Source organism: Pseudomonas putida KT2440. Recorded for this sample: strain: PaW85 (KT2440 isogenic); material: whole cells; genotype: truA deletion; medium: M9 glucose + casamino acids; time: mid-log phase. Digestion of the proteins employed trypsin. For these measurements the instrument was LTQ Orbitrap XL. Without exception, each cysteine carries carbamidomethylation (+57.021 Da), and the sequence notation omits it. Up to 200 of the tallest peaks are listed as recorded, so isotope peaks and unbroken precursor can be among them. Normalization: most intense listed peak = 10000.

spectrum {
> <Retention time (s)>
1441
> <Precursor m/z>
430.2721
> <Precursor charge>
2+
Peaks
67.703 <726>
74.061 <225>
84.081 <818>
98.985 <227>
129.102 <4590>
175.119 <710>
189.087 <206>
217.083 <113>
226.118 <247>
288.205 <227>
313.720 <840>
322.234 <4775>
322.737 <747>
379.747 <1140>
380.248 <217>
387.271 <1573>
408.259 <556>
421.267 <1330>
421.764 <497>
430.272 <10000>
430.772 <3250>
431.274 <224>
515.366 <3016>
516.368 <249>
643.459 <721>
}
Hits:
1. TDKKVIR (99%)
Mods: none
Molecular formula: C37H70N12O11
Share of listed intensity explained: 82%
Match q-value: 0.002
Taxon: Pseudomonas putida
Annotated peaks: [(175.119, "y1"), (288.205, "y2"), (387.271, "y3"), (515.366, "y4"), (643.459, "y5"), (322.234, "y5²⁺"), (379.747, "y6²⁺"), (217.083, "b2"), (313.720, "y5-NH3²⁺"), (74.061, "a1"), (189.087, "a2"), (421.267, "precursor-H2O²⁺"), (430.272, "precursor²⁺"), (84.081, "imm K-NH3"), (322.737, "y5²⁺+i"), (380.248, "y6²⁺+i"), (430.772, "precursor²⁺+i"), (431.274, "precursor²⁺+2i"), (516.368, "y4+i")]